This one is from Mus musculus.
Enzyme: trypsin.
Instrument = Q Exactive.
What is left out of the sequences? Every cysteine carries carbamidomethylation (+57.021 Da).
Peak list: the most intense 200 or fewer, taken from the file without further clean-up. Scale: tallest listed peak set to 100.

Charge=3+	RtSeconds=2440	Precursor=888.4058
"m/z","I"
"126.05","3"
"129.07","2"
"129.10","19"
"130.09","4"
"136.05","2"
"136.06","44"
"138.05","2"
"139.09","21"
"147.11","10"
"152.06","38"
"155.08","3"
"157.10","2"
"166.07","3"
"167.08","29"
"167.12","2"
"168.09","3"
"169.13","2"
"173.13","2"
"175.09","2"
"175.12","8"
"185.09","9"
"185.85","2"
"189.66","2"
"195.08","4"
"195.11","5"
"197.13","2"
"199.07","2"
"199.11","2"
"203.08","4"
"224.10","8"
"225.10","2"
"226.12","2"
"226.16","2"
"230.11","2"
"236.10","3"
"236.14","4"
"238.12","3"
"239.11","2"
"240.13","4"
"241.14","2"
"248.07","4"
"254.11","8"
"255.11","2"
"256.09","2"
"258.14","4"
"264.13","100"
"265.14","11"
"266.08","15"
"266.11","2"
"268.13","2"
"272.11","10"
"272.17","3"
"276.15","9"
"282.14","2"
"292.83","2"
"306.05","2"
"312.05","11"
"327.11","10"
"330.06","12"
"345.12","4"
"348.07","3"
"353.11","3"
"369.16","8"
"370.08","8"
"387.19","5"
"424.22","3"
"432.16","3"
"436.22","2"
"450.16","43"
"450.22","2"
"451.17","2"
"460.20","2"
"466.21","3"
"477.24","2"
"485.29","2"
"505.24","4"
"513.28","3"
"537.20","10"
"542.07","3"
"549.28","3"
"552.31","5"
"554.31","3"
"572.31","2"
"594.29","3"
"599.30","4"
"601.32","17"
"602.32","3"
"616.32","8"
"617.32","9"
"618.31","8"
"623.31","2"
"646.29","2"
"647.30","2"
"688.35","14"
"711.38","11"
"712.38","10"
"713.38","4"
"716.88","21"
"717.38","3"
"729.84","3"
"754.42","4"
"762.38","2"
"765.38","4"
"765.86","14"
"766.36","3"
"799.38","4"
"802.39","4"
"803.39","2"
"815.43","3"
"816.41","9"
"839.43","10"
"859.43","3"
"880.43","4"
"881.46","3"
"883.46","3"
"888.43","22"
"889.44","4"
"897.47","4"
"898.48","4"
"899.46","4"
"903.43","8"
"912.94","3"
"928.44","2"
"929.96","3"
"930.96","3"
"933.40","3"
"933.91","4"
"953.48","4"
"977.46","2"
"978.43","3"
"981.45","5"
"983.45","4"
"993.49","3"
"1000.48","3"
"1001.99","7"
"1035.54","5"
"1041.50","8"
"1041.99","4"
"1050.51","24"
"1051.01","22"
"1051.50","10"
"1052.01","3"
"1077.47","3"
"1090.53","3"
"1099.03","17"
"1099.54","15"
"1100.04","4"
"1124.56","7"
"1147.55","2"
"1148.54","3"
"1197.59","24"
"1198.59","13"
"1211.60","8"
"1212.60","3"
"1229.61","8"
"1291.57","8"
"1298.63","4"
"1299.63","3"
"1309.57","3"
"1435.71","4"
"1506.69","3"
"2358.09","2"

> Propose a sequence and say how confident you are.
MAS[Phospho]PPPSGPPSAAHTPFHQSPVEEK
P(correct): 0.99
Next best: none

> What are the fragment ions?
- 147.11: y1
- 276.15: y2
- 601.32: y5
- 688.35: y6
- 816.41: y7
- 953.48: y8
- 477.24: y8^2
- 1197.59: y10
- 599.30: y10^2
- 1298.63: y11
- 1435.71: y12
- 929.96: y17^2
- 1001.99: y19^2
- 1050.51: y20^2
- 1099.03: y21^2
- 1147.55: y22^2
- 765.38: y22^3
- 203.08: b2
- 370.08: b3
- 129.10: y1-18
- 130.09: y1-17
- 258.14: y2-18
- 387.19: y3-18
- 799.38: y7-17
- 1041.50: y20-18^2
- 1090.53: y21-17^2
- 272.11: b3-98
- 369.16: b4-98
- 466.21: b5-98
- 175.09: a2
- 230.11: int(SAA)
- 264.13: int(PPS-18)
- 282.14: int(PPS)
- 424.22: int(PPSAA)
- 436.22: int(PPPSG)
- 265.14: int(PPS-18)+i
- 602.32: y5+i
- 1051.01: y20^2+i
- 1099.54: y21^2+i
- 1100.04: y21^2+2i
- 1198.59: y10+i
- 1299.63: y11+i